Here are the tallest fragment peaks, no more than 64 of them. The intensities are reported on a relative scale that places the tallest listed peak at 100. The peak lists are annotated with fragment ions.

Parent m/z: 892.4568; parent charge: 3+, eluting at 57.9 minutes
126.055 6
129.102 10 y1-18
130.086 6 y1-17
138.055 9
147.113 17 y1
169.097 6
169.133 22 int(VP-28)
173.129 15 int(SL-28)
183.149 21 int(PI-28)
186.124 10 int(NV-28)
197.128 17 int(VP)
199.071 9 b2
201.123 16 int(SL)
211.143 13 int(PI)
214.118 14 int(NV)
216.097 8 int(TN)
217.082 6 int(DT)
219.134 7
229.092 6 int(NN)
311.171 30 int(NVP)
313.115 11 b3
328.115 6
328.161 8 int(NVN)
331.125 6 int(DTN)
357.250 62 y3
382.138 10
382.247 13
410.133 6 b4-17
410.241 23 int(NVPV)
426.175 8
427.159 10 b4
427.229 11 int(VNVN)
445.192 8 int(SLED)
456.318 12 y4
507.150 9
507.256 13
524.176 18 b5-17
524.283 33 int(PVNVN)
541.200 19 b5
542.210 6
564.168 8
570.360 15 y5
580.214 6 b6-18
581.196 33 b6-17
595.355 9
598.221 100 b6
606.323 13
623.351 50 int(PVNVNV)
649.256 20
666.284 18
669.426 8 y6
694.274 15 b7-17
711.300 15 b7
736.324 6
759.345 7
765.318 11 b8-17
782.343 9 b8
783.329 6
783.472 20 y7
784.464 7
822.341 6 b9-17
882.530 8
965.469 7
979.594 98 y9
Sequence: [-17.0265]-QSNNNGLAGVSLEDTNVPVNVNVPIK
Certainty: 99%
Chemical formula: C114H187N33O41
Precursor mass error: -2.9 ppm
Explained intensity: 81%
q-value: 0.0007
Precursor neutral mass: 2674.349 Da
Order not fixed by the main ion series: Q1-S2, G9-V17, P18-V19, P24-I25

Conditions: The sample: material: conidial surface peptides (trypsin shaving); medium: potato dextrose agar. The sample was digested using trypsin. Run on Q Exactive HF.